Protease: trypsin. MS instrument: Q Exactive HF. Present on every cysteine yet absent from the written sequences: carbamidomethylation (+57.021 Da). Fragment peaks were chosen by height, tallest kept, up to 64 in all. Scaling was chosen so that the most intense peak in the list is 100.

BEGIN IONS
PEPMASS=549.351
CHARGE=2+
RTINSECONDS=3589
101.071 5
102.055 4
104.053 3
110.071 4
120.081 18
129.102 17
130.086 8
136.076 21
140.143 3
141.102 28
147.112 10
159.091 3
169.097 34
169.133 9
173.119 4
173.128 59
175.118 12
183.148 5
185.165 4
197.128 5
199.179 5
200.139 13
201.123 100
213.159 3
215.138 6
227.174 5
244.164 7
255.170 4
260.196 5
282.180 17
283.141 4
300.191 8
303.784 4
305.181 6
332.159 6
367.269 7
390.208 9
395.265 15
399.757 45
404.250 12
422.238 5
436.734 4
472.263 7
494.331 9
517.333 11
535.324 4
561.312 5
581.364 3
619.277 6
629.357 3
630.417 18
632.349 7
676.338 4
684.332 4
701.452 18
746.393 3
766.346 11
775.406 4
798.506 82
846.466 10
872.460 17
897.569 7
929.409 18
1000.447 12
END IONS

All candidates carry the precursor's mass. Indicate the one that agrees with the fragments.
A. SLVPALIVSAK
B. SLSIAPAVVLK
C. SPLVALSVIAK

A. Matches among the b and y ions: 12 for A, 4 for B and 5 for C.

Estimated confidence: firm, 99%
Assigned peaks: 129.102 y1-H2O+, 130.086 y1-NH3+, 141.102 int PA-CO, 147.112 y1+, 169.097 int PA, 169.133 int VP-CO, 173.128 a2+, 185.165 int LV-CO, 197.128 int VP, 199.179 int LI-CO, 200.139 y2-H2O+, 201.123 b2+, 213.159 int LV, 227.174 int LI, 282.180 b3-H2O+, 300.191 b3+, 305.181 y3+, 395.265 int PALI, 399.757 y8++, 404.250 y4+, 494.331 int PALIV, 517.333 y5+, 581.364 b6+, 630.417 y6+, 701.452 y7+, 798.506 y8+, 897.569 y9+